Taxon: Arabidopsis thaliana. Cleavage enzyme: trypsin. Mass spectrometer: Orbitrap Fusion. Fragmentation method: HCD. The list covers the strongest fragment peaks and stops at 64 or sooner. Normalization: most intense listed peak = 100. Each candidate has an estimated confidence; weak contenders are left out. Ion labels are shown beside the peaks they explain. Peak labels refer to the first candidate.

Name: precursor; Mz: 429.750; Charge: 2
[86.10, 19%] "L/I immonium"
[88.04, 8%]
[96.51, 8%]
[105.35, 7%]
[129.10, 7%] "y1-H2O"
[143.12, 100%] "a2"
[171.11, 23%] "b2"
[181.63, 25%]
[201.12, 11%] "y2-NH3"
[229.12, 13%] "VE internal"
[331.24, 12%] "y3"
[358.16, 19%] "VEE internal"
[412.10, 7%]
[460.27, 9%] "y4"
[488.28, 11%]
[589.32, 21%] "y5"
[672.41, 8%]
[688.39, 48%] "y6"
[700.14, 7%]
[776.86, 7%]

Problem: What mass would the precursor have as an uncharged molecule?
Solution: Mass (neutral) 857.485 Da, computed as (m/z − 1.00728) × 2.

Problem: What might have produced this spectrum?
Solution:
1. AVVEELAK, 98%